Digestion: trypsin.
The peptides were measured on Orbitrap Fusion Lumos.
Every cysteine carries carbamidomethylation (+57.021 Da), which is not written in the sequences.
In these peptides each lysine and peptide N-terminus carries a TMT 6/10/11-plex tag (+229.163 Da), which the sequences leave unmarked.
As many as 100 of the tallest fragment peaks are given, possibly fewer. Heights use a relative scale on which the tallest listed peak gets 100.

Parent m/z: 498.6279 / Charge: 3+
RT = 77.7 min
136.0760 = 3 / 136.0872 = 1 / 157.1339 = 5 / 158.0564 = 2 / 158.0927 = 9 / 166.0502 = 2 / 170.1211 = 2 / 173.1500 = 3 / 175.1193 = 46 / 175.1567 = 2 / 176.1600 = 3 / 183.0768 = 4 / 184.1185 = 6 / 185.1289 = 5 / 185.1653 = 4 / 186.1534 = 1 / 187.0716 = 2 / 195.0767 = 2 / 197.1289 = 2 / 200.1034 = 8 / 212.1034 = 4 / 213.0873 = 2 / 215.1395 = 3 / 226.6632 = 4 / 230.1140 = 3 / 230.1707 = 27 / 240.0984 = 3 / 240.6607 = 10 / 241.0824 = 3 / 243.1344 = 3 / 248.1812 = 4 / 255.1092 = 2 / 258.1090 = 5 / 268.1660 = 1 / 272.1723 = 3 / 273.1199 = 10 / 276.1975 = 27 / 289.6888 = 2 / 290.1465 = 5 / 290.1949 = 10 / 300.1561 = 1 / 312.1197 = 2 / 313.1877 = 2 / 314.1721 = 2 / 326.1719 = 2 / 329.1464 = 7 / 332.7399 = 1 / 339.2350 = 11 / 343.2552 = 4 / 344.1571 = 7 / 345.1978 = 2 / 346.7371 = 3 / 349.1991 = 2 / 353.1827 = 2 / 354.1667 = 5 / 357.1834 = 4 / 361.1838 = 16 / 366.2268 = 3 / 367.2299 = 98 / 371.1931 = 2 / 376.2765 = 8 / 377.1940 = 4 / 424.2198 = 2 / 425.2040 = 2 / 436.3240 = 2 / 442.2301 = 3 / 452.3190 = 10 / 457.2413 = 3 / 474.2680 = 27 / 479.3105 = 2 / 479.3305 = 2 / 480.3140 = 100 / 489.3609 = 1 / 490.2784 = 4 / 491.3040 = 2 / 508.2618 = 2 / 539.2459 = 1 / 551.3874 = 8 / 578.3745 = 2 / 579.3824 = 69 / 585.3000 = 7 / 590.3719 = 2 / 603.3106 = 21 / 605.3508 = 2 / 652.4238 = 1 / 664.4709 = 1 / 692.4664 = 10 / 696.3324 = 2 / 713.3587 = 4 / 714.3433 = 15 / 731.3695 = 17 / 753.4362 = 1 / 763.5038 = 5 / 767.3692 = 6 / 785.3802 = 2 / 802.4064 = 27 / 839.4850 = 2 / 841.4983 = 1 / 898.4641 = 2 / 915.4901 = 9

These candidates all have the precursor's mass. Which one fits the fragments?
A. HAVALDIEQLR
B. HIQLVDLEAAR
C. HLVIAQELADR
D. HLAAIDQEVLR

Option: C; peptide: HLVIAQELADR. In terms of matched b and y ions, the counts are 3 for A, 5 for B, 17 for C and 5 for D.

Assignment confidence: almost certain, 99%
Ions assigned: 157.1339 (IA-CO internal), 158.0927 (y1-NH3), 175.1193 (y1), 184.1185 (b1 2+), 185.1289 (IA internal), 187.0716 (AD internal), 200.1034 (AQ internal), 215.1395 (EL-CO internal), 230.1140 (QE-CO internal), 230.1707 (tag ion), 240.0984 (QE-H2O internal), 240.6607 (b2 2+), 243.1344 (EL internal), 258.1090 (QE internal), 273.1199 (y2-NH3), 290.1465 (y2), 290.1949 (b3 2+), 300.1561 (LAD internal), 313.1877 (IAQ internal), 314.1721 (ELA internal), 329.1464 (AQE internal), 339.2350 (a1), 344.1571 (y3-NH3), 346.7371 (b4 2+), 353.1827 (QEL-H2O internal), 357.1834 (y6-H2O 2+), 361.1838 (y3), 367.2299 (b1), 371.1931 (QEL internal), 442.2301 (IAQE internal), 452.3190 (a2), 457.2413 (y4-NH3), 474.2680 (y4), 480.3140 (b2), 551.3874 (a3), 579.3824 (b3), 585.3000 (y5-H2O), 603.3106 (y5), 664.4709 (a4), 692.4664 (b4), 713.3587 (y6-H2O), 714.3433 (y6-NH3), 731.3695 (y6), 763.5038 (b5), 785.3802 (y7-NH3), 802.4064 (y7), 898.4641 (y8-NH3), 915.4901 (y8)